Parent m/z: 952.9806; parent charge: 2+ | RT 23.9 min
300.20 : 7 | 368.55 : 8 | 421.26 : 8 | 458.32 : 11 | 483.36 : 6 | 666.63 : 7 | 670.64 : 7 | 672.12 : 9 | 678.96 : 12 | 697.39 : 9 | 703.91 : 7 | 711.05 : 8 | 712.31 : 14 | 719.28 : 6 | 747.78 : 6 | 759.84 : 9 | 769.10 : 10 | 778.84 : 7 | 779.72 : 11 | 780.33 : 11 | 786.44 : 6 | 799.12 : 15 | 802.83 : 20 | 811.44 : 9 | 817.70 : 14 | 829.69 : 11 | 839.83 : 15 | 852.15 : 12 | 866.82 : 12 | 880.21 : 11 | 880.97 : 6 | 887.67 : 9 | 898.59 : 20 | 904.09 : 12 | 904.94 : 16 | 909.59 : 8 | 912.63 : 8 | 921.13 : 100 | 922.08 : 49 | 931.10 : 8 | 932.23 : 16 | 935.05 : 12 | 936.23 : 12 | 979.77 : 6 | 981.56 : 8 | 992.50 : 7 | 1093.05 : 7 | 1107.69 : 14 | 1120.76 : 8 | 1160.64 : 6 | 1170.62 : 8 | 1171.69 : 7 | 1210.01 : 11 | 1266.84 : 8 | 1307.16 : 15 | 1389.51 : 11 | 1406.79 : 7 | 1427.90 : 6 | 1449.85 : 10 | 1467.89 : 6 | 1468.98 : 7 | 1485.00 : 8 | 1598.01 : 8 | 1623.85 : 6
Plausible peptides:
* ALVSEGIQQGHM[+15.9949]SLQYK (almost certain)
Formula: C82H133N23O27S
Precursor mass error: +0.2 ppm
Share of listed intensity explained: 14%
Backbone bonds with an ion: 5 of 16
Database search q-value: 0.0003
Stretches of unproven order: A1-V3, S4-Q8, Q9-H11, M12-L14, Q15-Y16
Ion assignments: {"1107.69": "y9", "852.15": "y15-18(2+)", "780.33": "b8-18", "880.21": "b16(2+)", "1449.85": "b14-18", "811.44": "y14(2+)", "1120.76": "b11", "909.59": "b9-17", "421.26": "y3-17", "1468.98": "b14 iso1", "1467.89": "b14"}

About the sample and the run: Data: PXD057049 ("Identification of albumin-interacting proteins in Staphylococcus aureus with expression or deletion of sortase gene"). The sample is from Staphylococcus aureus. Conditions of this sample: genotype: srtA deletion; treatment: albumin bait; extract: albumin pull-down. Proteins were proteolysed with trypsin. Tandem mass spectra were obtained on LTQ Orbitrap Elite by means of CID fragmentation. Fragments were measured at unit resolution, so match them within 0.5 m/z.